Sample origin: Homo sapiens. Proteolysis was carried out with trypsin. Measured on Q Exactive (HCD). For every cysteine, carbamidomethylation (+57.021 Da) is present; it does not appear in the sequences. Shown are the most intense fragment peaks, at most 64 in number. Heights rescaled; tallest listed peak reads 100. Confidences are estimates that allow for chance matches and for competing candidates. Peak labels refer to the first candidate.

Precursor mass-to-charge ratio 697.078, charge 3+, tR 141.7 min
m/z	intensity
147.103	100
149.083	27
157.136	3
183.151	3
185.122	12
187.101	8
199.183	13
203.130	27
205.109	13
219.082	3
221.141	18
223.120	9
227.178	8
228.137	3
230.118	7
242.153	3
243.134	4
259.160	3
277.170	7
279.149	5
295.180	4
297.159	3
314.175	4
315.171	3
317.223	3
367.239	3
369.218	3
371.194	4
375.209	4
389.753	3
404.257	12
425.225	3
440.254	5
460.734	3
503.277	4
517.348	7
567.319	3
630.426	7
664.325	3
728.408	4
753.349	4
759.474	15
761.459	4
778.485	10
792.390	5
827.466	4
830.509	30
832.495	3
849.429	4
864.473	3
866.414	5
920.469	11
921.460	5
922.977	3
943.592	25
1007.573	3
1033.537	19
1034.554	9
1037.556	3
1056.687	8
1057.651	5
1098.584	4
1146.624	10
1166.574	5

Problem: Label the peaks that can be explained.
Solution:
242.15	internal GAL
297.16	internal KGE-H2O
314.18	internal LAE
315.17	internal KGE
317.22	y3+
404.26	y4+
460.73	b9++
517.35	y5+
630.43	y6+
664.33	b6+
759.47	y7+
792.39	b7+
830.51	y8+
849.43	b8+
920.47	b9+
943.59	y9+
1033.54	b10+
1056.69	y10+
1146.62	b11+

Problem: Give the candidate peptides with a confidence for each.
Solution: YKGESVQGALILAELLSAVK
Reliability: 0.99